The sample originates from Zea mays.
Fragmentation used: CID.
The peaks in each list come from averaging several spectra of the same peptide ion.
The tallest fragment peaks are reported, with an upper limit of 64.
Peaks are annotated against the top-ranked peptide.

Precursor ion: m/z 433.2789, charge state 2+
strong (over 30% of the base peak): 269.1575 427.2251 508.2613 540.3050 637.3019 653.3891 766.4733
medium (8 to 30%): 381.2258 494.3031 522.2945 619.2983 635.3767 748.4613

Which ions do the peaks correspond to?
  269.16 y2
  427.23 y4
  540.31 y5
  653.39 y6
  766.47 y7
  522.29 y5-H2O
  635.38 y6-H2O
  748.46 y7-H2O

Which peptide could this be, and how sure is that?
VLLLGTHI
Confidence: very high, 99%

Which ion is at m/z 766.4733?
m/z 766.4733, ion y7, the last 7 residues (LLLGTHI), charge 1+.

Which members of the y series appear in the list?
y2, y4, y5, y6 and y7.